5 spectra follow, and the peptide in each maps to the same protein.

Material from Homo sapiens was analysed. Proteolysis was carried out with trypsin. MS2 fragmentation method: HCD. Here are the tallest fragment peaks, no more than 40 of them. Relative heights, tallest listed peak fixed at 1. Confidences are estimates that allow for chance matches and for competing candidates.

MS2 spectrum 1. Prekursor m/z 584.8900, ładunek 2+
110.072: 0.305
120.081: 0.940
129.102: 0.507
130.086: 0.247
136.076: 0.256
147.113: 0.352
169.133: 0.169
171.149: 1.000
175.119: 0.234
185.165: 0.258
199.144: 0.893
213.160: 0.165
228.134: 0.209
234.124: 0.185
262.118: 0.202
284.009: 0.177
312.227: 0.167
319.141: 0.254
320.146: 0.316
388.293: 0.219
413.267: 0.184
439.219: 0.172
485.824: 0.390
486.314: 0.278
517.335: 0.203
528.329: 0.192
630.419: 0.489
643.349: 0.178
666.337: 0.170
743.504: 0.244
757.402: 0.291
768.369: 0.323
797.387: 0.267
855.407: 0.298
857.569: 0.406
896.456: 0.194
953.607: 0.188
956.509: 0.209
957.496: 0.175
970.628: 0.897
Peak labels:
- y_1-H2O, 129.102
- y_1-NH3, 130.086
- y_1, 147.113
- a_2, 171.149
- internal VL-CO, 185.165
- b_2, 199.144
- internal VL, 213.160
- internal LN, 228.134
- b_3, 312.227
- y_3, 388.293
- y_8^2, 485.824
- y_4, 517.335
- y_5, 630.419
- y_6, 743.504
- y_8-NH3, 953.607
- y_8, 970.628
Call: VVLNLIEKLK
Certainty: high

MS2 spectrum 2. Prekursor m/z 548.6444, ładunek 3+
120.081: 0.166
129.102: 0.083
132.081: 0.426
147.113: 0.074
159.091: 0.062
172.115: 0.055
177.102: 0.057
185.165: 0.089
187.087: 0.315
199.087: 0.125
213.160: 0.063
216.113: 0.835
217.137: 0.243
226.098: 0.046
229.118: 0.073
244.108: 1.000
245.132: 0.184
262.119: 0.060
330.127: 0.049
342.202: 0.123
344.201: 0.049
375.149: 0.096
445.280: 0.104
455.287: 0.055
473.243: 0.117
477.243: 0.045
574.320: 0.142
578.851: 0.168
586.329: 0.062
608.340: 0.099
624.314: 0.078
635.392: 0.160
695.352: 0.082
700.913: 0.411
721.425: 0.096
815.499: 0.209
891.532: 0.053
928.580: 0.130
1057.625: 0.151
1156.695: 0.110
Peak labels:
- y_1-H2O, 129.102
- y_1, 147.113
- imm. W, 159.091
- internal IV-CO, 185.165
- internal IV, 213.160
- a_2, 216.113
- internal MI-CO, 217.137
- b_2-H2O, 226.098
- internal VE, 229.118
- b_2, 244.108
- internal MI, 245.132
- internal IVE, 342.202
- internal MIV, 344.201
- b_3, 375.149
- y_4, 445.280
- internal IVEI, 455.287
- internal MIVE, 473.243
- y_5, 574.320
- y_10^2, 578.851
- y_11^2, 635.392
- y_12^2, 700.913
- y_7, 815.499
- y_8, 928.580
- y_9, 1057.625
- y_10, 1156.695
Call: GWMIVEILKEGLQK
Certainty: high

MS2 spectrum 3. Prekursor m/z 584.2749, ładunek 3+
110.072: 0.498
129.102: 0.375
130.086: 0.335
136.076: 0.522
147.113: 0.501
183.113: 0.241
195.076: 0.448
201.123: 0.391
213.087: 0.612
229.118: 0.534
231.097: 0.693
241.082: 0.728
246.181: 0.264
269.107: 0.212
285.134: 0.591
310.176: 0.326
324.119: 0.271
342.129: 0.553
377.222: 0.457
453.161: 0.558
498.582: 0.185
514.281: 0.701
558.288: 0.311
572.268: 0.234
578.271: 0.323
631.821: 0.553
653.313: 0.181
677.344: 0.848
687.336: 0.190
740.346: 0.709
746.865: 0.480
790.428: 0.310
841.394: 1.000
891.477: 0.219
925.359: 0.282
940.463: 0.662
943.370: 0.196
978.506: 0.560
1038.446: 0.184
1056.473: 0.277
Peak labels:
- imm. H, 110.072
- y_1-H2O, 129.102
- y_1-NH3, 130.086
- imm. Y, 136.076
- y_1, 147.113
- a_2, 231.097
- b_2-H2O, 241.082
- y_2, 246.181
- internal HM, 269.107
- internal FH, 285.134
- b_3-H2O, 342.129
- y_3, 377.222
- y_4, 514.281
- y_9^2, 558.288
- prec-H2O^3, 578.271
- y_10^2, 631.821
- y_5, 677.344
- y_11-H2O^2, 687.336
- y_12^2, 746.865
- y_6, 790.428
- y_7, 891.477
- y_8, 978.506
Call: EETEFHSTLYHMVK
Certainty: high

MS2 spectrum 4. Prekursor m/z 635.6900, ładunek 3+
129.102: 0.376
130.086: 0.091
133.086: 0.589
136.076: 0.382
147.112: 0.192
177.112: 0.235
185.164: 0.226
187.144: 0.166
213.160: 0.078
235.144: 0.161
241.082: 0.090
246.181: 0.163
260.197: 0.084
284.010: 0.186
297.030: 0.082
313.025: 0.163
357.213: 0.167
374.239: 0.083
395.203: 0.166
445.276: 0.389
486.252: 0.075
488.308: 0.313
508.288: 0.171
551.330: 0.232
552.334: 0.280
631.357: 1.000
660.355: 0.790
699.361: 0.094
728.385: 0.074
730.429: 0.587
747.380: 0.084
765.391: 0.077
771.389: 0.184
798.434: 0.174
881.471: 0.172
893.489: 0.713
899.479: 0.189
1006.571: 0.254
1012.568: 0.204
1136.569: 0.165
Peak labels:
- y_1-H2O, 129.102
- y_1-NH3, 130.086
- imm. Y, 136.076
- y_1, 147.112
- a_2, 185.164
- b_2, 213.160
- y_2, 260.197
- y_3-NH3, 357.213
- y_3, 374.239
- y_4, 445.276
- internal IKDE, 486.252
- y_5, 631.357
- b_6, 699.361
- y_6, 730.429
- b_7, 798.434
- b_8-H2O, 881.471
- y_7, 893.489
- b_8, 899.479
- y_8, 1006.571
- b_9, 1012.568
Call: VIKDENVTLYVWANLK
Certainty: high

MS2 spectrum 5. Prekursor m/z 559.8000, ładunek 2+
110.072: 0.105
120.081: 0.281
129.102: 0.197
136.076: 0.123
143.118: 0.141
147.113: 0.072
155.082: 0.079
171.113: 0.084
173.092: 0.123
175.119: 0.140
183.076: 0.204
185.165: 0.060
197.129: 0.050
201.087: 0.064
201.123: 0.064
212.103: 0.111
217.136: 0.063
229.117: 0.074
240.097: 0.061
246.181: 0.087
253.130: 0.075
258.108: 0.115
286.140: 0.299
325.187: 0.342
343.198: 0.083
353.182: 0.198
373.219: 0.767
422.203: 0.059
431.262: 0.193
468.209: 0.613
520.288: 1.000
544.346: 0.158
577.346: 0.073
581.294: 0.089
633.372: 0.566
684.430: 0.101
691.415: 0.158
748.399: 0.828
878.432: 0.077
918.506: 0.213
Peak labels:
- imm. F, 120.081
- internal GL-CO, 143.118
- internal GL, 171.113
- a_2, 173.092
- y_1, 175.119
- b_2-H2O, 183.076
- b_2, 201.087
- internal LN[Deamidated]-CO, 201.123
- internal LN[Deamidated], 229.117
- b_3-H2O, 240.097
- b_3, 258.108
- internal GLN[Deamidated], 286.140
- b_4-H2O, 353.182
- y_3, 373.219
- b_5-H2O, 468.209
- y_4, 520.288
- b_6-H2O, 581.294
- y_5, 633.372
- y_6, 748.399
- y_8, 918.506
Call: EAGLN[Deamidated]IFPTR
Certainty: fairly high

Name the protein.
Dynein axonemal intermediate chain 7 (DNAI7, Q6TDU7).

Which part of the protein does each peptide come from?
VVLNLIEKLK (137-146), VIKDENVTLYVWANLK (205-220), GWMIVEILKEGLQK (402-415), EAGLNIFPTR (567-576), EETEFHSTLYHMVK (668-681).

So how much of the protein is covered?
Out of 716 residues, 64; that is 9%.